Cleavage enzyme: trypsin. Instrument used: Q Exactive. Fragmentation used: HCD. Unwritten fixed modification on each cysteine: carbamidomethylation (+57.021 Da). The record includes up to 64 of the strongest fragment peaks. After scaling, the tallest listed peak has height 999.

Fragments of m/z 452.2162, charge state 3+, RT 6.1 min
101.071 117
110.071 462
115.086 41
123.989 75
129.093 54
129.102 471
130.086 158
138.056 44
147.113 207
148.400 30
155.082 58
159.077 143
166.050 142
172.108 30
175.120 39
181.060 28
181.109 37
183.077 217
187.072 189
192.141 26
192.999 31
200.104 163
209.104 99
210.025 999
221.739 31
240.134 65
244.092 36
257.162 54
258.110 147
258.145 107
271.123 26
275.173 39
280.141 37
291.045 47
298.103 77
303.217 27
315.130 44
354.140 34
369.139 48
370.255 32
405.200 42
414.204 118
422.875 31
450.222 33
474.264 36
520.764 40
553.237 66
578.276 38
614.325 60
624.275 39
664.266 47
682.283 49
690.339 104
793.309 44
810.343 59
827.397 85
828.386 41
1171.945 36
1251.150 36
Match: AQDAAAHSEQAQK
Estimated confidence: 99%
Alternative assignments: nothing close
Elemental formula: C54H87N19O22
Share of listed intensity explained: 50%
Bond coverage: 7 of 12
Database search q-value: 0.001
Neutral mass: 1353.627 Da
Order taken from the database: A1-Q2, S8-E9, Q10-A11
Peak labels: 101.071 imm. Q; 110.071 imm. H; 129.102 y1-H2O; 130.086 y1-NH3; 147.113 y1; 172.108 a2; 183.077 b2-NH3; 200.104 b2; 257.162 y2-H2O; 258.110 internal-DAA; 258.145 y2-NH3; 275.173 y2; 280.141 internal-AAH; 298.103 b3-NH3; 315.130 b3; 354.140 internal-HSE; 369.139 b4-NH3; 405.200 y7-H2O²⁺; 414.204 y7²⁺; 474.264 y4; 520.764 y10²⁺; 578.276 y11²⁺; 690.339 y6; 827.397 y7